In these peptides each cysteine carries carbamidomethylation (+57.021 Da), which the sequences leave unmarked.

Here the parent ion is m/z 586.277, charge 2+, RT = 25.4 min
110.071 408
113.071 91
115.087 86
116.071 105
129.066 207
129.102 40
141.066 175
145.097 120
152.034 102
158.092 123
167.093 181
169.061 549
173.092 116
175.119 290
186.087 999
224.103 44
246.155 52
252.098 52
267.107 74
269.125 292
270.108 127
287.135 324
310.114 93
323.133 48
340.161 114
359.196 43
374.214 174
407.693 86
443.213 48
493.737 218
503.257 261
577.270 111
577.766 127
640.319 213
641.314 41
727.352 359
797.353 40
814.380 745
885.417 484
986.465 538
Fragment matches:
- 175.119: y1
- 246.155: y2
- 374.214: y3
- 503.257: y4
- 640.319: y5
- 727.352: y6
- 814.380: y7
- 407.693: y7^2
- 885.417: y8
- 443.213: y8^2
- 986.465: y9
- 493.737: y9^2
- 186.087: b2
- 287.135: b3
- 797.353: y7-NH3
- 169.061: b2-NH3
- 269.125: b3-H2O
- 270.108: b3-NH3
- 340.161: b4-H2O
- 158.092: a2
- 577.270: precursor-H2O^2
- 577.766: precursor-NH3^2
- 145.097: internal-TA-CO
- 173.092: internal-TA
- 267.107: internal-HE
- 110.071: Imm-H
Potential peptides:
#1 GQTASSHEQAR, confident
Mods: none
Chemical formula: C45H74N18O19
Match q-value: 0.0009
Source protein: Filaggrin (FLG, P20930)
Position in protein: 367-377
Taxon: Homo sapiens
Precursor neutral mass: 1170.539 Da

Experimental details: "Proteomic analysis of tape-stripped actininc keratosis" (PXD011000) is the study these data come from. Origin (species): Homo sapiens. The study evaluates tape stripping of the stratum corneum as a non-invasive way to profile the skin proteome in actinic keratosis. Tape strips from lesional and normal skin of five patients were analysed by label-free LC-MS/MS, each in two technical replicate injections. Conditions of this sample: material: skin stratum corneum (tape strip); clinical group: normal skin. The sample was digested using trypsin. Precursors were fragmented using HCD; instrument: Q Exactive.